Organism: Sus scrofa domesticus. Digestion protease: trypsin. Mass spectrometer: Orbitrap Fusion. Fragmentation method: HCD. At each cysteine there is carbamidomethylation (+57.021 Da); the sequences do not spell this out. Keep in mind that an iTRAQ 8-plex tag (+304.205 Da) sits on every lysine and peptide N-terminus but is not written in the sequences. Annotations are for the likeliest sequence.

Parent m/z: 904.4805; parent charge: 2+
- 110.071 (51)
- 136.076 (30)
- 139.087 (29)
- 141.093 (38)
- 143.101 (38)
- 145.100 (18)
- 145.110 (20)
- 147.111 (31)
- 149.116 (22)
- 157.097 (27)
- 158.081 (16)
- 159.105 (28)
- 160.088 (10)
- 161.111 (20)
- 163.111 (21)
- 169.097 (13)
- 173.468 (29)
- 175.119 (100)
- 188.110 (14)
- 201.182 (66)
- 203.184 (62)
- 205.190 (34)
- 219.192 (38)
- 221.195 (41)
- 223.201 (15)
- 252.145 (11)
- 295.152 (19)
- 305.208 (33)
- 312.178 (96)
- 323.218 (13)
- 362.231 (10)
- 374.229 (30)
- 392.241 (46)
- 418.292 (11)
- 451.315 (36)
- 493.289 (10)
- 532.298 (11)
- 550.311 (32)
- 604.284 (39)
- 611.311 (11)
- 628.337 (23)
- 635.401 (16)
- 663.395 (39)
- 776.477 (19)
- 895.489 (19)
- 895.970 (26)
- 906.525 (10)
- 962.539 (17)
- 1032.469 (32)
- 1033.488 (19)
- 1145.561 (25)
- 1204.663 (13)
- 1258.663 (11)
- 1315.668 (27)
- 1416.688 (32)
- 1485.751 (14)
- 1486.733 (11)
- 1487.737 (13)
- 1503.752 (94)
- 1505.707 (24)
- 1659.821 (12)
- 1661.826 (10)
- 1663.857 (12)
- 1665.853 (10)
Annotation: y1 +R = 175.119 | y2 +H = 312.178 | y4 +YE = 604.284 | y8 = 1032.469 | y9 +I = 1145.561 | y10 +L = 1258.663 | y11 +G = 1315.668 | y12 +T = 1416.688 | b1 +S = 392.241 | b2 +T = 493.289 | b3 +G = 550.311 | b4 +L = 663.395 | b5 +I = 776.477 | b7 +EG = 962.539 | b9 +LE = 1204.663 | y2-NH3 = 295.152 | b3-H2O = 532.298 | a4 = 635.401 | precursor-H2O++ = 895.489 | precursor-NH3++ = 895.970 | imm. H = 110.071 | imm. Y = 136.076
Best match: STGLIEGLEYEHR
Certainty: 0.99
Close rivals: nothing close
Mods: only the fixed ones; Elemental formula: C72[13C]7H126N21[15N]O26; Error: +2.5 ppm; Intensity explained: 41%; Bonds covered: 9 of 12; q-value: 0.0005